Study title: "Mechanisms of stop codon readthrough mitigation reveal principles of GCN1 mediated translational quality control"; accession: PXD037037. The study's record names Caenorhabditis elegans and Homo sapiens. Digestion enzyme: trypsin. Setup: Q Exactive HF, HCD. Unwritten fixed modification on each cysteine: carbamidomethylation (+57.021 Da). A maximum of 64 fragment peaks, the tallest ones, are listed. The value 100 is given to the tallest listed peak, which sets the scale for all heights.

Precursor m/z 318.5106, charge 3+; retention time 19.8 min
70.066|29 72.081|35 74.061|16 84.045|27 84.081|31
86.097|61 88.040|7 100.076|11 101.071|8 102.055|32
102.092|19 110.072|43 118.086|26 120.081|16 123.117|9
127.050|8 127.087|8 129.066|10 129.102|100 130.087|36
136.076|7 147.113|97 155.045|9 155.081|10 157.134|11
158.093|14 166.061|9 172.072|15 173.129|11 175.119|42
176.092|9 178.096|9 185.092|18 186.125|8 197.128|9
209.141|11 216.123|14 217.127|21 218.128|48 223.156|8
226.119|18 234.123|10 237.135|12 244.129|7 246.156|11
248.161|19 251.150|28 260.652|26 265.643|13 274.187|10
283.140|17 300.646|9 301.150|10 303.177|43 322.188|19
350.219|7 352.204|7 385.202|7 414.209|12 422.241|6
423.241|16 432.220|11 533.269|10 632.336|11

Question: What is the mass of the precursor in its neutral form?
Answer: Taking the proton mass 1.00728 off the m/z and then multiplying by 3 gives 952.510 Da.

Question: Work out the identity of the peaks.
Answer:
175.119 → y_1
246.156 → y_2
303.177 → y_3
432.220 → y_4
533.269 → y_5
632.336 → y_6
385.202 → y_7++
322.188 → b_3
158.093 → y_1-NH3
414.209 → y_4-H2O
157.134 → a_2
350.219 → int LHV
72.081 → Imm-V
74.061 → Imm-T
84.045 → Imm-E-H2O
86.097 → Imm-L/I
102.055 → Imm-E
110.072 → Imm-H

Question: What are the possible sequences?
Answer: ALHVTEGAR 99%

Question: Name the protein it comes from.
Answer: Large ribosomal subunit protein eL18 (rpl-18, O45946, Caenorhabditis elegans), residues 102 to 110.

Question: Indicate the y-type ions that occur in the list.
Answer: y1, y2, y3, y4, y5, y6 and y7.

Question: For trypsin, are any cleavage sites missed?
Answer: No missed cleavages.